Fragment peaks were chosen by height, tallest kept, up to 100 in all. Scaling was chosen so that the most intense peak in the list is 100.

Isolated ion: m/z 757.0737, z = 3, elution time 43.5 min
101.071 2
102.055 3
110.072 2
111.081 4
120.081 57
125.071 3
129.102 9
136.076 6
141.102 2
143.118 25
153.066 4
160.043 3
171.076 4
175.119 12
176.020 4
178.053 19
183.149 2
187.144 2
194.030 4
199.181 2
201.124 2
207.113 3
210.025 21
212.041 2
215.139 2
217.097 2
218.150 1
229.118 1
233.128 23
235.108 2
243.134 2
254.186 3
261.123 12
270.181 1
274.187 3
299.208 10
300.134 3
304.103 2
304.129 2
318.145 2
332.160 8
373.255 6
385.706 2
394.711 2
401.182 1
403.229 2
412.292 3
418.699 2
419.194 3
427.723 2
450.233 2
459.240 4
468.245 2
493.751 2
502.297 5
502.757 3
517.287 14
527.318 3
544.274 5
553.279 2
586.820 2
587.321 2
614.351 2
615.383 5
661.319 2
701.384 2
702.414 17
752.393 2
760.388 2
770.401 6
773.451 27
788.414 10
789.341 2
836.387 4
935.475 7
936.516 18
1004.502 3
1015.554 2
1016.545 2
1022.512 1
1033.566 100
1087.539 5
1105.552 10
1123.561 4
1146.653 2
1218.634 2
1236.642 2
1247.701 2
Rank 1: [Carbamidomethyl]-LKIDSSSFSTLPYASLEVVR (0.60); else LK[Carbamidomethyl]IDSSSFSTLPYASLEVVR (0.10); else other (0.30)
Measured neutral mass: 2268.199 Da
Annotation (top candidate):
- 175.119: y1
- 274.187: y2
- 373.255: y3
- 502.297: y4
- 615.383: y5
- 702.414: y6
- 773.451: y7
- 936.516: y8
- 1033.566: y9
- 517.287: y9++
- 1146.653: y10
- 1247.701: y11
- 299.208: b2
- 412.292: b3
- 527.318: b4
- 614.351: b5
- 701.384: b6
- 788.414: b7
- 394.711: b7++
- 935.475: b8
- 468.245: b8++
- 1022.512: b9
- 1123.561: b10
- 1236.642: b11
- 1015.554: y9-H2O
- 1016.545: y9-NH3
- 141.102: b2-H2O++
- 770.401: b7-H2O
- 385.706: b7-H2O++
- 459.240: b8-H2O++
- 1004.502: b9-H2O
- 502.757: b9-H2O++
- 1105.552: b10-H2O
- 553.279: b10-H2O++
- 1218.634: b11-H2O
- 143.118: a1
- 187.144: internal TL-CO
- 201.124: internal SL
- 207.113: internal SF-CO
- 215.139: internal TL
- 217.097: internal SF-H2O
- 229.118: internal ID
- 233.128: internal PY-CO
- 235.108: internal SF
- 243.134: internal LE
- 261.123: internal PY
- 332.160: internal PYA
- 419.194: internal PYAS
- 661.319: internal PYASLE
- 102.055: immonium E
- 120.081: immonium F
- 136.076: immonium Y

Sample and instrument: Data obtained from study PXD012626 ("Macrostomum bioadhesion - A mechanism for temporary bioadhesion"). organism=Macrostomum lignano. For digestion, trypsin was used. Fragment spectra were generated by HCD and measured on Q Exactive.